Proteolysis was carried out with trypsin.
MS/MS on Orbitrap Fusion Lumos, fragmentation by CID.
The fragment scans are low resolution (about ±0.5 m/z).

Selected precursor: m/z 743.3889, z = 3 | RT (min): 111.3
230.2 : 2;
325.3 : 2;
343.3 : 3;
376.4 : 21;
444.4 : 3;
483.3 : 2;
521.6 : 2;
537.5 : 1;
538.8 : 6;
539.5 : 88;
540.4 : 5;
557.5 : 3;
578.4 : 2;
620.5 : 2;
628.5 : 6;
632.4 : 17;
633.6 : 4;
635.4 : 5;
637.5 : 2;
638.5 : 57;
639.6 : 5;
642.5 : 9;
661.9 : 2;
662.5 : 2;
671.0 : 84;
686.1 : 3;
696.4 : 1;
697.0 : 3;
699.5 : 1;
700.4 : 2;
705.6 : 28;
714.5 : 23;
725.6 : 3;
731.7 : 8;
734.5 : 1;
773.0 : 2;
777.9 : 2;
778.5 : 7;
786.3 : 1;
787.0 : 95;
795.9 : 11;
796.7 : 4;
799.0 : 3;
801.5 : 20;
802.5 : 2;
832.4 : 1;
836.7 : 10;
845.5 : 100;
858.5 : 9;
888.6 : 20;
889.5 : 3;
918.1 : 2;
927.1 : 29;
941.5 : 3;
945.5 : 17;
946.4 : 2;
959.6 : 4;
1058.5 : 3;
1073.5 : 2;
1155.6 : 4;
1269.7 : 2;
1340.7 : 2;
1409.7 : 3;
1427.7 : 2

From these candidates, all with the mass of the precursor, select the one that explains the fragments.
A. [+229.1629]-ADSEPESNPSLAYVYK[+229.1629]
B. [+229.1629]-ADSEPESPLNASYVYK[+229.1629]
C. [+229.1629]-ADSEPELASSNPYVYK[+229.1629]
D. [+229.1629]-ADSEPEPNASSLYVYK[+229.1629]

Choose B, [+229.1629]-ADSEPESPLNASYVYK[+229.1629]. b and y ions matched: 11 for A, 19 for B, 9 for C and 10 for D.

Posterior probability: 99%
Identified fragments: 845.5: b14++; 787.0: b13-H2O++; 539.5: y2+; 671.0: b11++; 638.5: y3+; 927.1: b15++; 705.6: b12-H2O++; 714.5: b12++; 376.4: y1+; 888.6: y5+; 801.5: y4+; 945.5: b7+; 632.4: b4+; 795.9: b13++; 836.7: b14-H2O++; 858.5: b6+; 642.5: y9++; 540.4: y2+ iso1; 635.4: b10++; 639.6: y3+ iso1; 1155.6: b9+; 959.6: y6+; 889.5: y5+ iso1; 686.1: y10++; 799.0: y12++; 941.5: y6-H2O+; 1409.7: b12-H2O+; 802.5: y4+ iso1; 661.9: b11-H2O++; 1269.7: b10+; 620.5: y3-H2O+; 1340.7: b11+; 578.4: b9++; 946.4: b7+ iso1; 918.1: b15-H2O++; 1427.7: b12+